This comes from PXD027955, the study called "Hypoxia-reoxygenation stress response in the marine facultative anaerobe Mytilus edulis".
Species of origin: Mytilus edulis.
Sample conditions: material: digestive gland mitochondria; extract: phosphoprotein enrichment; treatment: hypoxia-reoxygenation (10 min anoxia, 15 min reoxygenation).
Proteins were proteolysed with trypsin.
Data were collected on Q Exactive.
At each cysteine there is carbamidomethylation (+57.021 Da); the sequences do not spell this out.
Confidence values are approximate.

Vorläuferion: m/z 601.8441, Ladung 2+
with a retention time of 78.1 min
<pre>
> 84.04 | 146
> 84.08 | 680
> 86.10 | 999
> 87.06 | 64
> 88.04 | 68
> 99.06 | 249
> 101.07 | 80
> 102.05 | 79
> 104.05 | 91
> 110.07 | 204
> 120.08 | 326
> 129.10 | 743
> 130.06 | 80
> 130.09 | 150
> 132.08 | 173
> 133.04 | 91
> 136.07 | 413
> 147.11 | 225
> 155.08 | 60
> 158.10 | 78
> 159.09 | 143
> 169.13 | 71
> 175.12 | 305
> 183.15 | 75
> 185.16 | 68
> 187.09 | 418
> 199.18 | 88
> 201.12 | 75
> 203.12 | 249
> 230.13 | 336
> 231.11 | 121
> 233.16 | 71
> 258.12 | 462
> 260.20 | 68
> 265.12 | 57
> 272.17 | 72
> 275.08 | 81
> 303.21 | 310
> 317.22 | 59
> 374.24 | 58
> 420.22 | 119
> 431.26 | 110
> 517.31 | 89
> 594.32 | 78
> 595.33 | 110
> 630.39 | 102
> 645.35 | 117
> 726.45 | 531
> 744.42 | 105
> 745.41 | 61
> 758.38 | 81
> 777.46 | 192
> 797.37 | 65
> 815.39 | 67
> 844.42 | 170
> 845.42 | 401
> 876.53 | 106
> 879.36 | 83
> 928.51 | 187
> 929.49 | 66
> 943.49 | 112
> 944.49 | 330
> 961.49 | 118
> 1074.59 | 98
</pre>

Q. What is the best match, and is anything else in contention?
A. {"KLDLALECLK": "99%"}

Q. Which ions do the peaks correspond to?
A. y1 at 147.11; y2 at 260.20; y3 at 420.22; y8 at 961.49; b8 at 943.49; y1-H2O at 129.10; y1-NH3 at 130.09; immonium E-H2O at 84.04; immonium K-NH3 at 84.08; immonium L/I at 86.10; immonium D at 88.04; immonium E at 102.05; immonium C(cam) at 133.04
Apparently also in the isolation window: AWVSYYGGGIK [z=2] - b2 at 258.12; y3 at 317.22; y4 at 374.24; y5 at 431.26; y6 at 594.32; y8 at 844.42